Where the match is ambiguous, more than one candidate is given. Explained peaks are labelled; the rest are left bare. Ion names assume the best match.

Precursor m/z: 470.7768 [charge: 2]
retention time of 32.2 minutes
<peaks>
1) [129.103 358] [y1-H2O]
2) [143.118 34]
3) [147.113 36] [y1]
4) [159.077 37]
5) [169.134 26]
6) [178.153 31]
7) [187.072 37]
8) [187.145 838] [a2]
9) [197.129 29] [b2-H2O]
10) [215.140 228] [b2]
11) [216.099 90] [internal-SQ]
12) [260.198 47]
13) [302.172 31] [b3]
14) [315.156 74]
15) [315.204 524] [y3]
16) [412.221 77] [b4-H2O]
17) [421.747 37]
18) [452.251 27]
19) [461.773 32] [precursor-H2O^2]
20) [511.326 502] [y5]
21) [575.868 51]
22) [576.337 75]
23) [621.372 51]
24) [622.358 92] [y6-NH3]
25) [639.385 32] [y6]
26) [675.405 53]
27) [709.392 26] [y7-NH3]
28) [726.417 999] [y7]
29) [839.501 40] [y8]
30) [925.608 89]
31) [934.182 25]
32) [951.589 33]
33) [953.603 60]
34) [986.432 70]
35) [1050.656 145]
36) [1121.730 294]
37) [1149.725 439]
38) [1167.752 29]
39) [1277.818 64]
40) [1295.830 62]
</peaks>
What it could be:
1. TLSQPVPAK: firm
PTMs: none
Theoretical neutral mass: 939.5389 Da
Matched intensity: 68%
Backbone bonds with an ion: 6 of 8
Source protein: Pleckstrin homology-like domain family B member 2 (PHLDB2, Q86SQ0)
Species: Homo sapiens
Stretches of unproven order: P5-V6, P7-A8

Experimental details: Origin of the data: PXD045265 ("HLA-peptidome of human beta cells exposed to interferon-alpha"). Taxon: Homo sapiens. Recorded for this sample: strain: ECN90 beta-cell line; material: pancreatic beta cells; treatment: interferon-alpha; fraction: odd HPLC fractions pool. No protease digestion was performed before the peptides were measured. The experiment used Q Exactive HF as its mass spectrometer.